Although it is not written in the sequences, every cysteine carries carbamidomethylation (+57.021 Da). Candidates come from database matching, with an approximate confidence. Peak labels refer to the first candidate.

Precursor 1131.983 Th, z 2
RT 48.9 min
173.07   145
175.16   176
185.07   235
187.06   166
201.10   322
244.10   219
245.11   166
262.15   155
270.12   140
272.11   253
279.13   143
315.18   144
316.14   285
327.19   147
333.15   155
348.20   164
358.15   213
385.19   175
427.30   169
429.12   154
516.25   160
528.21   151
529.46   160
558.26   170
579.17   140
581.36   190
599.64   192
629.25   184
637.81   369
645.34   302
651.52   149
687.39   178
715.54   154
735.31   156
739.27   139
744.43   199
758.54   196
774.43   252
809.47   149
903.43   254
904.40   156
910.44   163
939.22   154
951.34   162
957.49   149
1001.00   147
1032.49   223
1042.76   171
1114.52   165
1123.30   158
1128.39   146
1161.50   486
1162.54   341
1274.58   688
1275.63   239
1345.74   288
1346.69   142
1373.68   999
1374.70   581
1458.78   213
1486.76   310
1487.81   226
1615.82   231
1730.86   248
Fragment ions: 262.15 y2+ +EN, 333.15 y3+ +A, 272.11 b2+ +RD, 645.34 b6+, 774.43 b7+ +E, 903.43 b8+ +E, 1032.49 b9+ +E, 1161.50 b10+ +E, 581.36 b10++, 1274.58 b11+ +L, 637.81 b11++, 1373.68 b12+ +V, 687.39 b12++, 1486.76 b13+ +L, 1615.82 b14+ +E, 1730.86 b15+ +D, 315.18 y3-H2O+, 516.25 y5-NH3+, 1458.78 a13+, 244.10 y2-H2O+ or a2+, 1123.30 precursor-H2O++, 904.40 b8+ iso1, 1162.54 b10+ iso1, 1275.63 b11+ iso1, 1374.70 b12+ iso1, 1487.81 b13+ iso1
Interpretation: RDGSNDEEEELVLEDAEAEN
Chance of being right: 0.99
Modifications: none
Molecular formula: C89H139N25O44
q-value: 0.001
Observed mass: 2261.951 Da

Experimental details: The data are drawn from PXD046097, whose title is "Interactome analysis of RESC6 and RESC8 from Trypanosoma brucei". The analysed material came from Trypanosoma brucei. Biotin labelling (100 µM, 20 min), mitochondrial isolation, streptavidin bead pulldown, SDS-aided on-bead precipitation and trypsin digestion; nano-LC on a 65 cm CSH C18 column, Orbitrap Fusion Lumos, DDA with HCD and ion trap MS2. Digestion was done with trypsin. Run on Orbitrap Fusion Lumos, fragmented with HCD. MS2 resolution: low (0.5 m/z tolerance).